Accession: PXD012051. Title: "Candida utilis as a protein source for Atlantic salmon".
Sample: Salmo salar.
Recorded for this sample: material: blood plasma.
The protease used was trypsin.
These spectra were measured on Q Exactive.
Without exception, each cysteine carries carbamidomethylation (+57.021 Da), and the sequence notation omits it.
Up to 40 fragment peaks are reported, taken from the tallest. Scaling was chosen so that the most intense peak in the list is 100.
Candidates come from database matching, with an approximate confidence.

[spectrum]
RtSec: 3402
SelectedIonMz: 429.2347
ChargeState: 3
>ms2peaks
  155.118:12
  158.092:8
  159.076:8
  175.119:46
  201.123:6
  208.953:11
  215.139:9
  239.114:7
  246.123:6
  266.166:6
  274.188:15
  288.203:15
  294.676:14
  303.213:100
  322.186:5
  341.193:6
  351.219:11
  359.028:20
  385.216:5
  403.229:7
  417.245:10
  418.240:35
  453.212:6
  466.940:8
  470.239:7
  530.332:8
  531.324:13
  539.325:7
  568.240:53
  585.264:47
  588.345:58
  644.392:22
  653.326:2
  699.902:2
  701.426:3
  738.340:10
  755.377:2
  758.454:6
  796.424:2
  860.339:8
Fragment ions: y1 +R (175.119), y2 +K (303.213), y3 +D (418.240), y4 +L (531.324), y4^2 (266.166), y5 +G (588.345), y5^2 (294.676), y6 +I (701.426), y6^2 (351.219), b1 +[Delta:H(2)C(2)]-K (155.118), b2 +W (341.193), b3 +E (470.239), b4 +D (585.264), b6 +IG (755.377), y1-NH3 (158.092), b3-NH3 (453.212), b4-NH3 (568.240), b6-NH3 (738.340)
Shortlist:
#1 [Delta:H(2)C(2)]-KWEDIGLDKR (90%)
PTMs: an acetaldehyde adduct on the N-terminus | Calculated monoisotopic mass: 1284.6826 Da | Bond coverage: 9 of 9 | Observed mass: 1284.682 Da